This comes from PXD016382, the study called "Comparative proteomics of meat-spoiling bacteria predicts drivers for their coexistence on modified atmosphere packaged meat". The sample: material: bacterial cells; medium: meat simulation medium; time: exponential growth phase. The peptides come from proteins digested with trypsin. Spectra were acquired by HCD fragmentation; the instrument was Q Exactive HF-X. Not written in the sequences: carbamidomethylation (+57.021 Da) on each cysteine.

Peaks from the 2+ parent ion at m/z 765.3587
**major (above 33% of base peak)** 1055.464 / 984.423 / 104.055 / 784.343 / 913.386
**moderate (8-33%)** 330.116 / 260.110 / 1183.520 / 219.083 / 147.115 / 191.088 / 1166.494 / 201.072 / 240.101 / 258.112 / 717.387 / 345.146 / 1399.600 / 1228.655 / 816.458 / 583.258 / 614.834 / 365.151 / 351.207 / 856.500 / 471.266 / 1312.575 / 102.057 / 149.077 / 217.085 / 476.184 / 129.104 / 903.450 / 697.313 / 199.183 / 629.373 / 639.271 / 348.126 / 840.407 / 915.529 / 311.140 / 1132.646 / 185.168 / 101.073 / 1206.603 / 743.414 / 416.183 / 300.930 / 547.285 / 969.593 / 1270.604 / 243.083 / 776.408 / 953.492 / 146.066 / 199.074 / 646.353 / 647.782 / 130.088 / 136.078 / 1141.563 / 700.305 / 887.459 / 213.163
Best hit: MQEGMLSLM[Oxidation]QM[Oxidation]AK
Confidence in the match: 90%
Mods: oxidation on M9 and oxidation on M11
Calculated mass: 1528.6758 Da
Intensity explained: 19%
Bonds covered: 5 of 12
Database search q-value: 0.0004
Measured neutral mass: 1528.703 Da
Peak labels: 101.073: immonium Q, 102.057: immonium E, 104.055: immonium M, 129.104: y1-H2O, 130.088: y1-NH3, 147.115: y1, 243.083: b2-NH3, 260.110: b2, 776.408: y7-CH4SO, 840.407: y7, 953.492: y8, 1141.563: y10, 1206.603: y11-CH4SO, 1270.604: y11
Probably mixed in: VSNPSEVVAVGDEVK, 2+, precursor 764.91. Ions: 646.353: y6, 717.387: y7, 816.458: y8, 915.529: y9, 1228.655: y12